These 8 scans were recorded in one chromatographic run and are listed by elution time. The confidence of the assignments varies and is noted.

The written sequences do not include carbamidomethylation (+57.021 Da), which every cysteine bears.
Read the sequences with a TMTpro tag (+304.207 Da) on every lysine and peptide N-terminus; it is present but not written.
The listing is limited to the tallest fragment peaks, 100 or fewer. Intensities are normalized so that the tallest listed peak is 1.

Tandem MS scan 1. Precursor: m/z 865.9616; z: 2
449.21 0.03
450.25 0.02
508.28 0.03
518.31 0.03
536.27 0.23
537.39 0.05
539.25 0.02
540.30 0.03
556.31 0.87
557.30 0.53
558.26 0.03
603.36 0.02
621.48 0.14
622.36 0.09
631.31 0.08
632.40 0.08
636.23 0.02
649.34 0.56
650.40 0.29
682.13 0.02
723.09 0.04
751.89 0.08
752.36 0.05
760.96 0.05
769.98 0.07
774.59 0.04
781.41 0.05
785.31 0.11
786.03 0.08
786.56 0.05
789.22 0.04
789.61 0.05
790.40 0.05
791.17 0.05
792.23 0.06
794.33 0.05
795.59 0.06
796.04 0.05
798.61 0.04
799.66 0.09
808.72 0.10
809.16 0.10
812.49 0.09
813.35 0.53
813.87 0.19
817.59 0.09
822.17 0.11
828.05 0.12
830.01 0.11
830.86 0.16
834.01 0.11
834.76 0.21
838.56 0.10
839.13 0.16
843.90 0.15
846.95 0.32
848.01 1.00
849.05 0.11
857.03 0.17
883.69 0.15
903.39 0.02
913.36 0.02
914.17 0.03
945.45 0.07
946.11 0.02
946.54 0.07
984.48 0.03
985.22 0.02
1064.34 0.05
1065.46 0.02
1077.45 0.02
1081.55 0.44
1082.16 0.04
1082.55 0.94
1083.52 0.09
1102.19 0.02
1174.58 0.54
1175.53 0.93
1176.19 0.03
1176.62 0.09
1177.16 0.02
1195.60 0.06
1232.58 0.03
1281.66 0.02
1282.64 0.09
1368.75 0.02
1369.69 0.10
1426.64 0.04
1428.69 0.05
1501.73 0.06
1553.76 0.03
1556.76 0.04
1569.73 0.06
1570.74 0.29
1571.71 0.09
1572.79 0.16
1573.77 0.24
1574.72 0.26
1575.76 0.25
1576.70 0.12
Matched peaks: 556.31 y6, 785.31 y9, 1081.55 y12, 1281.66 y14, 449.21 b2, 536.27 b3, 649.34 b4, 817.59 b6, 945.45 b7, 1174.58 b10, 539.25 y6-NH3, 518.31 b3-H2O, 631.31 b4-H2O, 508.28 a3, 537.39 b3 13C, 650.40 b4 13C
Assignment: GSSIPAQGGDGPVAGR with an M+1 precursor (possible); GSSIPAQ[Deamidated]GGDGPVAGR (possible)
A deamidated peptide is hard to tell from a heavier isotope of the unmodified one.
Protein: Putative lipase/esterase (KY5_4260, A0A291QCH5)

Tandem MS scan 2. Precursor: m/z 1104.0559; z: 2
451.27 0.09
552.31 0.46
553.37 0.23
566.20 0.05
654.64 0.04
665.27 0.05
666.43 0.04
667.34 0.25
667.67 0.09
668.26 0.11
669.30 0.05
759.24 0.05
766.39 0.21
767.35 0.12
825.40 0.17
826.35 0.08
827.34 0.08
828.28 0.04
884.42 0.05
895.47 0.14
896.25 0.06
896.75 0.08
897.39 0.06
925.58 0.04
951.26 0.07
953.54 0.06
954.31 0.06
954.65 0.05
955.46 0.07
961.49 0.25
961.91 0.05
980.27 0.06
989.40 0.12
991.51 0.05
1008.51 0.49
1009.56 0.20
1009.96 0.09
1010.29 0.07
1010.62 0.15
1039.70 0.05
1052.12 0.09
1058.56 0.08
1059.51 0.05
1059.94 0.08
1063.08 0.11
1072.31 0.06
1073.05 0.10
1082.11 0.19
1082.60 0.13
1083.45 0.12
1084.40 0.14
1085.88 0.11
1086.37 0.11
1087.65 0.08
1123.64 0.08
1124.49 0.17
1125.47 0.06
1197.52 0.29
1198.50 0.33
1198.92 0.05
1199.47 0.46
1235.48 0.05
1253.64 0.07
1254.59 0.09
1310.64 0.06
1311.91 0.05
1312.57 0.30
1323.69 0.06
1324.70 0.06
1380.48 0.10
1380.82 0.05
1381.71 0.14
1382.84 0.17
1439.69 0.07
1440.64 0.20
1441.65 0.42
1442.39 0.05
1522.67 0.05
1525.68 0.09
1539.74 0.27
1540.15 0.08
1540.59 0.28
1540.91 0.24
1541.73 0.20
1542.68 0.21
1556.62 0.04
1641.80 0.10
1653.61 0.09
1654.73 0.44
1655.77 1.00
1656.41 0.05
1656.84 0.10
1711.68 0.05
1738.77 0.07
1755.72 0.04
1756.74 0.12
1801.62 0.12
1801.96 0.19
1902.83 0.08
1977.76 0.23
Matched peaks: 451.27 y1, 552.31 y2, 667.34 y3, 766.39 y4, 895.47 y5, 1008.51 y6, 1123.64 y7, 1323.69 y9, 1540.59 y11, 566.20 b2, 665.27 b3, 825.40 b4, 1197.52 b8, 1310.64 b9, 1439.69 b10, 1653.61 b12, 991.51 y6-NH3, 1235.48 y8-NH3, 1522.67 y11-H2O, 553.37 y2 13C, 767.35 y4 13C, 826.35 b4 13C, 1009.56 y6 13C
Assignment: TCVCGAEDLEVDTK with an M+2 precursor (confident)
Chemical formula: C79[13C]14H155N19[15N]4O33S2 | Theoretical neutral mass: 2204.0950 Da | Protein: Pyruvate, phosphate dikinase (KY5_2558, A0A291Q7S1) | Order taken from the database: T1-C2, A6-E7

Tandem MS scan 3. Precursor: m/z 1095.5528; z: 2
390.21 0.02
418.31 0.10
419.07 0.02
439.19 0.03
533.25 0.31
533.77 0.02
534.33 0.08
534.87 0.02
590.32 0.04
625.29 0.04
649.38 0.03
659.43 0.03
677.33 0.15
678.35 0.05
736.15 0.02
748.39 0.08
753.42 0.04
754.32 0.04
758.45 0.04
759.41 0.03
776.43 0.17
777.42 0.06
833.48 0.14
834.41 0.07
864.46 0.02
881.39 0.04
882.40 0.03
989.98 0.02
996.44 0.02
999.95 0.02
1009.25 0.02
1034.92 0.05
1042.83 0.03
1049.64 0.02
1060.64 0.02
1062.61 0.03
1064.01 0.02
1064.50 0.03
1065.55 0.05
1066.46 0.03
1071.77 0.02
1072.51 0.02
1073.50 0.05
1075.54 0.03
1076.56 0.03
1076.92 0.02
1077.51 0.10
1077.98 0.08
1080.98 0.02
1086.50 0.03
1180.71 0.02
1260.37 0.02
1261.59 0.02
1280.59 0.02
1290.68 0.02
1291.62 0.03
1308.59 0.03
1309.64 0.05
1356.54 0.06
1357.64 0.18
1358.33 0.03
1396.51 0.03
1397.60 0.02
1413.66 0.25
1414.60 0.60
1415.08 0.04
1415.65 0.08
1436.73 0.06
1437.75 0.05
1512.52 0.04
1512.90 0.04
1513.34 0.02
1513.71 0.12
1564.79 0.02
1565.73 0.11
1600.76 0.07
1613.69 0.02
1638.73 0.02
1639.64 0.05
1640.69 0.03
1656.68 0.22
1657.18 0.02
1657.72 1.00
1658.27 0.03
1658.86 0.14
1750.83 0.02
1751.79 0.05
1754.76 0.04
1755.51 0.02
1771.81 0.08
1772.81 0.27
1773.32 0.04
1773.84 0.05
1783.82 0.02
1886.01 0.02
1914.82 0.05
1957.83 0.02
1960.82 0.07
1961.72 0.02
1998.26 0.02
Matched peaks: 439.19 y3, 625.29 y4, 753.42 y5, 881.39 y6, 1356.54 y10, 1413.66 y11, 1656.68 y14, 1771.81 y15, 418.31 b1, 533.25 b2, 590.32 b3, 677.33 b4, 776.43 b5, 833.48 b6, 1180.71 b9, 1308.59 b10, 1436.73 b11, 1564.79 b12, 1750.83 b13, 1638.73 y14-H2O, 1754.76 y15-NH3, 659.43 b4-H2O, 758.45 b5-H2O, 1075.54 b8-H2O, 1290.68 b10-H2O, 1291.62 b10-NH3, 390.21 a1, 649.38 a4, 1065.55 a8, 1886.01 a14, 678.35 b4 13C, 777.42 b5 13C, 834.41 b6 13C, 1437.75 b11 13C
Assignment: IDGSVGPYSQQQWYTR with an M+1 precursor (probable); IDGSVGPYSQQ[Deamidated]QWYTR (unlikely); IDGSVGPYSQ[Deamidated]QQWYTR (unlikely)
A deamidated peptide is hard to tell from a heavier isotope of the unmodified one.
Chemical formula: C92[13C]7H146N24[15N]2O30 | Theoretical neutral mass: 2188.0874 Da | Protein: Putative secreted protein (KY5_0172, A0A291Q0G6) | Order taken from the database: P7-S9, Y14-R16

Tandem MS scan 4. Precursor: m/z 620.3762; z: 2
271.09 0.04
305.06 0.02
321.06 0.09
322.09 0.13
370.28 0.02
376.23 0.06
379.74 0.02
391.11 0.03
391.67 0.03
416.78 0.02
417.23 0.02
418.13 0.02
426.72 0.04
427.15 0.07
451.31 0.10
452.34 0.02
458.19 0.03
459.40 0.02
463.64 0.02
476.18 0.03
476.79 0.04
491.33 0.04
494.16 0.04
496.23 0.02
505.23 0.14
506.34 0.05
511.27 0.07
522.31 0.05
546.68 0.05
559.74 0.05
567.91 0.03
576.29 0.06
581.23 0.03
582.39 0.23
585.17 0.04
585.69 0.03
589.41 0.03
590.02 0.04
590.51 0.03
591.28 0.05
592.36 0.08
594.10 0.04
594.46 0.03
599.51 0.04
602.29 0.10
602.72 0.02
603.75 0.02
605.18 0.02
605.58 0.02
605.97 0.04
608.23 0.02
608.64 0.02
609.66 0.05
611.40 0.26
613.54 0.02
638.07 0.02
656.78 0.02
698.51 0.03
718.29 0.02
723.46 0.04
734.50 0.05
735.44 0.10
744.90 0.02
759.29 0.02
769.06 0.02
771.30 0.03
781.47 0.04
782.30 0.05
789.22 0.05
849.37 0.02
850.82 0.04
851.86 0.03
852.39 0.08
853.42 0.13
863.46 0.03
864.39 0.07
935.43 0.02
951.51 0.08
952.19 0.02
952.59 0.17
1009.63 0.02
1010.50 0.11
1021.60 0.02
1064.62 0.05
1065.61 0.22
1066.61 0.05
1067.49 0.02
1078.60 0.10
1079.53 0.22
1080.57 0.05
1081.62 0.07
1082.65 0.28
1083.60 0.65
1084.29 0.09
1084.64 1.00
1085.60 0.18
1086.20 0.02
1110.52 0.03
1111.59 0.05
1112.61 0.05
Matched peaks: 458.19 y4, 734.50 y6, 863.46 y7, 376.23 b1, 505.23 b2, 781.47 b4, 852.39 b5, 951.51 b6, 1064.62 b7, 271.09 y2-NH3, 506.34 b2 13C
Assignment: AELYAVIR with an M+1 precursor (likely)

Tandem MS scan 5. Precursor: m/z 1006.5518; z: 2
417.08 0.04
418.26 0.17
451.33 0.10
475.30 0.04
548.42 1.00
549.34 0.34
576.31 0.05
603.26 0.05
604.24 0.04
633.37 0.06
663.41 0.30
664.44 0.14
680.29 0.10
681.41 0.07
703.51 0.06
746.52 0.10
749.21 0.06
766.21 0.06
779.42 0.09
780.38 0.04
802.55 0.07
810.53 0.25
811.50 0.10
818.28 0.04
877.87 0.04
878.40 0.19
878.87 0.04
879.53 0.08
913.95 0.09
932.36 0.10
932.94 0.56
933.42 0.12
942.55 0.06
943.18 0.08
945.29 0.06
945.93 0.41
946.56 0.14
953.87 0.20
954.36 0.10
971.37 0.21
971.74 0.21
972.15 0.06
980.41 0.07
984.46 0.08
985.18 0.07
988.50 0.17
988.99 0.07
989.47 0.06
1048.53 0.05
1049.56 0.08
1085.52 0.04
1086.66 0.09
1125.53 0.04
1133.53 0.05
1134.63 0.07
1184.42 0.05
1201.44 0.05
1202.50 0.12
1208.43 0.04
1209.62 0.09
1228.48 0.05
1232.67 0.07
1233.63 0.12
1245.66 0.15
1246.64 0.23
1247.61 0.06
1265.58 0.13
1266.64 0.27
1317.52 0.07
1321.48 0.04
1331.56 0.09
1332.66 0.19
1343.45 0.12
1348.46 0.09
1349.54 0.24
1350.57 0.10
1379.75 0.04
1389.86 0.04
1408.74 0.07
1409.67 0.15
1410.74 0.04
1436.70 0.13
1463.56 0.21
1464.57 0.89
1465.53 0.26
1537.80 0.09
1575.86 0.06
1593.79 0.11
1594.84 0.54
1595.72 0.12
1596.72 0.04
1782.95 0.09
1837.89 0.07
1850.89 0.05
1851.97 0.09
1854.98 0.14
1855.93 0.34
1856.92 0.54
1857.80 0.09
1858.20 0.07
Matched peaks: 680.29 y6, 779.42 y7, 878.40 y8, 1048.53 y10, 1265.58 y12, 1593.79 y16, 418.26 b1, 475.30 b2, 576.31 b3, 633.37 b4, 746.52 b5, 1133.53 b9, 1232.67 b10, 1331.56 b11, 663.41 y6-NH3, 1575.86 y16-H2O, 548.42 a3, 664.44 y6-NH3 13C, 780.38 y7 13C
Assignment: IGTGIGCGIVVGGEVYR with an M+1 precursor (confident)
Chemical formula: C82[13C]7H148N22[15N]2O26S | Theoretical neutral mass: 2010.0893 Da | Order taken from the database: G6-C7, G8-I9, G12-R17

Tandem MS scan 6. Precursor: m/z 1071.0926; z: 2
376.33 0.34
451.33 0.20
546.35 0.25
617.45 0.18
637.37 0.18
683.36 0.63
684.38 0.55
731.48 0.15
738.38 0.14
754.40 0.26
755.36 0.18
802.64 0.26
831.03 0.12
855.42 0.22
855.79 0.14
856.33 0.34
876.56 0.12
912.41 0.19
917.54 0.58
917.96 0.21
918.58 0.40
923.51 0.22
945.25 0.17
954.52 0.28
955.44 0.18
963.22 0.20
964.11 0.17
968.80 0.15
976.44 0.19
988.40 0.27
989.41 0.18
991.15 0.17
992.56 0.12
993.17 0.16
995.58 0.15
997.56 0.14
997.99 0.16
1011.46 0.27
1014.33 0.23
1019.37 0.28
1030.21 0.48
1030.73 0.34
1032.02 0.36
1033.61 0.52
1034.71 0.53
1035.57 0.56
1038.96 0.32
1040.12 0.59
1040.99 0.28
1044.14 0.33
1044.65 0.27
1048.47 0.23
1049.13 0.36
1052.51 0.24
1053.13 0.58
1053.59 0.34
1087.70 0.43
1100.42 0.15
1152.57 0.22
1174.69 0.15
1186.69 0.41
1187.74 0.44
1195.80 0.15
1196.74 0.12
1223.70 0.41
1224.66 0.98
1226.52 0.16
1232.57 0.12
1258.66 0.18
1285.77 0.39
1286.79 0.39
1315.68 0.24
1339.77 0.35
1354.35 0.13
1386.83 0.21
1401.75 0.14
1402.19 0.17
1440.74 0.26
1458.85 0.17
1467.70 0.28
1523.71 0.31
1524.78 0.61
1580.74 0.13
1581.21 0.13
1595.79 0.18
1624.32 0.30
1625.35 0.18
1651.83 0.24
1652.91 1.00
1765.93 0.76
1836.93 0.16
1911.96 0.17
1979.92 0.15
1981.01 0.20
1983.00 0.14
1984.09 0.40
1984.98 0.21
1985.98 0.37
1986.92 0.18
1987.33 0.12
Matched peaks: 683.36 y5, 754.40 y6, 855.42 y7, 954.52 y8, 1053.59 y9, 1152.57 y10, 1223.70 y11, 1523.71 y15, 1651.83 y17, 376.33 b1, 546.35 b3, 617.45 b4, 731.48 b6, 802.64 b7, 917.54 b8, 1087.70 b10, 1186.69 b11, 1285.77 b12, 1386.83 b13, 955.44 y8 13C, 1286.79 b12 13C
Assignment: ALGAGGADAVVVTAPFYTR with an M+1 precursor (confident)
Chemical formula: C91[13C]7H155N23[15N]2O28 | Theoretical neutral mass: 2139.1649 Da | Protein: 4-hydroxy-tetrahydrodipicolinate synthase (KY5_2638, A0A291Q818) | Order taken from the database: P15-R19

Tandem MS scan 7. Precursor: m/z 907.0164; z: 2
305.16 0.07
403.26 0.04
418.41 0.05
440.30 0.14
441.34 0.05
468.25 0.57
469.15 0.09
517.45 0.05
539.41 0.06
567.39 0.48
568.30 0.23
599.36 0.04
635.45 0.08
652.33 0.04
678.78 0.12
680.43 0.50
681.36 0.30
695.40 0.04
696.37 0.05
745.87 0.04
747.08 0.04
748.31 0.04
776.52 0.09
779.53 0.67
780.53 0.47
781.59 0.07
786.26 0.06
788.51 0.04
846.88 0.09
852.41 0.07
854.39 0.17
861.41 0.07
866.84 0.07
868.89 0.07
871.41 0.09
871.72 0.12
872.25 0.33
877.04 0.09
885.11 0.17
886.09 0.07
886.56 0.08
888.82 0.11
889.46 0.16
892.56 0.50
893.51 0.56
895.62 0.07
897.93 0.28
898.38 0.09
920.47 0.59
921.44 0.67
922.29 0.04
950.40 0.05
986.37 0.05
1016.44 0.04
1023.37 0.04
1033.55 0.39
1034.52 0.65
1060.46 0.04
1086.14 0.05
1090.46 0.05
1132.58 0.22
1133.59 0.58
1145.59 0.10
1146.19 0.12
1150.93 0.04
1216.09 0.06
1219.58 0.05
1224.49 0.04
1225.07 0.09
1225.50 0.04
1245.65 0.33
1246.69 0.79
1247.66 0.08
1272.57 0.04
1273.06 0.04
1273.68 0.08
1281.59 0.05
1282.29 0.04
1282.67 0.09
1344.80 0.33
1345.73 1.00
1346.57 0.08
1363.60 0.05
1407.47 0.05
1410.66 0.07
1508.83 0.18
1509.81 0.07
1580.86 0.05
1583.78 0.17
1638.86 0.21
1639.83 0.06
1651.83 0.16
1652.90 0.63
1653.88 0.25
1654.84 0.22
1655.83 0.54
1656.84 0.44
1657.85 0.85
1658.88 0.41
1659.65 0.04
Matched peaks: 403.26 y3, 695.40 y5, 920.47 y7, 1033.55 y8, 517.45 y8 2+, 1132.58 y9, 1245.65 y10, 1344.80 y11, 468.25 b1, 567.39 b2, 680.43 b3, 779.53 b4, 892.56 b5, 1508.83 b10, 1016.44 y8-NH3, 440.30 a1, 539.41 a2, 469.15 b1 13C, 568.30 b2 13C, 1509.81 b10 13C
Assignment: YVLVLPQYEVER with an M+1 precursor (likely); YVLVLPQ[Deamidated]YEVER (unlikely)
A deamidated peptide is hard to tell from a heavier isotope of the unmodified one.
Protein: Monooxygenase, FAD-binding (KY5_2785c, A0A291Q8K5)

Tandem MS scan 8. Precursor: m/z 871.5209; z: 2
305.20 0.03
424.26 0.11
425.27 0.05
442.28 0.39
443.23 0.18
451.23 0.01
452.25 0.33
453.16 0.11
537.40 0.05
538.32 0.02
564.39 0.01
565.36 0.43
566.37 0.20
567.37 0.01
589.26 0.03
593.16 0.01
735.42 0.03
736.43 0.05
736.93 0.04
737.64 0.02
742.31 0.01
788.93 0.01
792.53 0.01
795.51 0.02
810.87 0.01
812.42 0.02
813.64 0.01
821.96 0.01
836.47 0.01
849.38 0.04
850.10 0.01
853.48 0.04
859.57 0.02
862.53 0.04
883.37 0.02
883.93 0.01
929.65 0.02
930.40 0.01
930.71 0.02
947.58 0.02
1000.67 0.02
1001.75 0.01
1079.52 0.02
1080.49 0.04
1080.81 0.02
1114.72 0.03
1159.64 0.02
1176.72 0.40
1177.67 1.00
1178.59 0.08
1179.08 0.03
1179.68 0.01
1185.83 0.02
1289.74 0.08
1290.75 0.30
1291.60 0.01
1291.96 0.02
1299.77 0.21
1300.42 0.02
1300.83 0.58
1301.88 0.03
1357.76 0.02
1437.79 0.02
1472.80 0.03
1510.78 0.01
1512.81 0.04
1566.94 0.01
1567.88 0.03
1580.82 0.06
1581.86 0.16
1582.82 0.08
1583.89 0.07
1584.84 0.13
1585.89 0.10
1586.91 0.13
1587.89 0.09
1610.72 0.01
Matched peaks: 442.28 y4, 1079.52 y11, 1176.72 y12, 1289.74 y13, 452.25 b1, 565.36 b2, 929.65 b6, 1000.67 b7, 1299.77 b10, 1566.94 b13, 537.40 a2, 424.26 a1 or y4-H2O, 453.16 b1 13C, 566.37 b2 13C
Assignment: FLPPVAALADGPIR with an M+1 precursor (confident)
Chemical formula: C76[13C]7H134N18[15N]2O20 | Theoretical neutral mass: 1740.0259 Da | Protein: 3-phosphoshikimate 1-carboxyvinyltransferase (aroA, A0ABY3WGB8) | Order taken from the database: P4-A6, L8-D10, G11-I13

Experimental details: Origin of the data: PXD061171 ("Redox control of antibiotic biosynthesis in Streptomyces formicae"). The sample was taken from Streptomyces formicae. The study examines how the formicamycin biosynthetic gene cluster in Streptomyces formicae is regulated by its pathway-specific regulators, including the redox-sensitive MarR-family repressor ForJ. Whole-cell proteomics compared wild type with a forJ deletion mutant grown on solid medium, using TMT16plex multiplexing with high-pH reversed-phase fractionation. Sample conditions: material: whole-cell biomass; medium: SFM agar; time: 5 days growth. Proteolysis was carried out with trypsin. Instrument and fragmentation method: Orbitrap Eclipse, CID. Fragment tolerance: 0.5 m/z.